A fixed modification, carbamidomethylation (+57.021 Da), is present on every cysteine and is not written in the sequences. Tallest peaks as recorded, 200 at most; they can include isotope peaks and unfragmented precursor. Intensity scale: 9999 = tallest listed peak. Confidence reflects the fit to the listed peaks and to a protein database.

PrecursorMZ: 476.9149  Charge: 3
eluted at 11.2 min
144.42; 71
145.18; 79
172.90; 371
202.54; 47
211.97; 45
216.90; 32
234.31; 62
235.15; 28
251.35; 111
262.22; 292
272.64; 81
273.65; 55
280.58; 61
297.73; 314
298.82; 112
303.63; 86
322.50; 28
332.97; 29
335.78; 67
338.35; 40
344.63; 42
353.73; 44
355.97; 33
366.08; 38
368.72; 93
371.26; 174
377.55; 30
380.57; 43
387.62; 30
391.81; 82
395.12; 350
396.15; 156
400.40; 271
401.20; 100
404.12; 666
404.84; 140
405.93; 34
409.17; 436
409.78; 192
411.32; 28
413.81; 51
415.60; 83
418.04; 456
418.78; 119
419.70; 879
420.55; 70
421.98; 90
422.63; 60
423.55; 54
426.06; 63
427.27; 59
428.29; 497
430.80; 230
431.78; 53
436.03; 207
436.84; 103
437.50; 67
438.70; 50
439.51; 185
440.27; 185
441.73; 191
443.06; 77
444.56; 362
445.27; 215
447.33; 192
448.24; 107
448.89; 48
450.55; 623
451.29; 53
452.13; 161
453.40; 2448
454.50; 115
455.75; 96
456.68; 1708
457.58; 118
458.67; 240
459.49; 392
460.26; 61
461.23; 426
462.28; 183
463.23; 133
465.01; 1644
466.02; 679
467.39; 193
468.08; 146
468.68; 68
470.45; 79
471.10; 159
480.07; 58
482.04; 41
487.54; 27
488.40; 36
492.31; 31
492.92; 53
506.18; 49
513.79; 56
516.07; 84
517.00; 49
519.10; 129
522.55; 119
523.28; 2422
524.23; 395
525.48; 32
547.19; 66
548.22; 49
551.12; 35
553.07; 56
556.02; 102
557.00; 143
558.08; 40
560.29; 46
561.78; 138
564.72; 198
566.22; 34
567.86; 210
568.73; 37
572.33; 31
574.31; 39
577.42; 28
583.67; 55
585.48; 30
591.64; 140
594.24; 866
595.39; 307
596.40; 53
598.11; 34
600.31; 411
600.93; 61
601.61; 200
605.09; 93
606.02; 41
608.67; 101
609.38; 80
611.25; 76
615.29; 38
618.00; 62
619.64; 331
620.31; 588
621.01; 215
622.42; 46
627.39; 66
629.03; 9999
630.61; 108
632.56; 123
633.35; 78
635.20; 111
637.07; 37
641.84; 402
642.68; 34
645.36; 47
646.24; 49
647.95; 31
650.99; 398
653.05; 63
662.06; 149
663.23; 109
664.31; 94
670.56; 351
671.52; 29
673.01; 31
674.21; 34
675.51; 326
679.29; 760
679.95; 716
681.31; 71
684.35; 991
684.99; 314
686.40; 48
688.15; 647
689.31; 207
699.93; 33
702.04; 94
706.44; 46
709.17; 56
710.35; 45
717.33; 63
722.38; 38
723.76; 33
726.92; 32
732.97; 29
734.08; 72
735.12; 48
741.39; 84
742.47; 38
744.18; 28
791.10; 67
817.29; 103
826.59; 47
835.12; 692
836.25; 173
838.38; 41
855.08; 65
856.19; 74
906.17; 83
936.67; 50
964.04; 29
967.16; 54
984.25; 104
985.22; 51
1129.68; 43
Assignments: 523.28 y4, 262.22 y4^2+, 594.24 y5, 297.73 y5^2+, 600.31 y10^2+, 629.03 y11^2+, 679.29 y12^2+, 172.90 b2, 688.15 b7, 835.12 b8, 418.04 b8^2+, 641.84 b12^2+, 419.70 y11^3+ or y7-NH3^2+, 453.40 y12^3+ or b9^2+, 524.23 y4 isotope, 595.39 y5 isotope, 689.31 b7 isotope, 836.25 b8 isotope
Best hit: ATGSKENFAGYRK
Posterior probability: 99%
Mods: none | Formula: C62H97N19O20 | Monoisotopic mass: 1427.7157 Da | Matched intensity: 47% | Source protein: DNA topoisomerase 1 (topA, A0A2T5IKX9) | Location: 405-417 | Protein's organism: Trichococcus patagoniensis | Observed mass: 1427.723 Da | Order not shown by the fragments: S4-N7, G10-R12

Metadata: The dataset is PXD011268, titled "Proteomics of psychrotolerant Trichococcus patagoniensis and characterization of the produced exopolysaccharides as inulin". The sample originates from Trichococcus patagoniensis. Sample conditions: strain: DSM 18806T; material: cells; treatment: growth at 0 °C; extract: French press lysate, in-gel tryptic digest; fraction: gel slice b. Proteins were digested with trypsin. Instrument: LTQ Orbitrap; fragmentation: CID. Fragment tolerance: 0.5 m/z.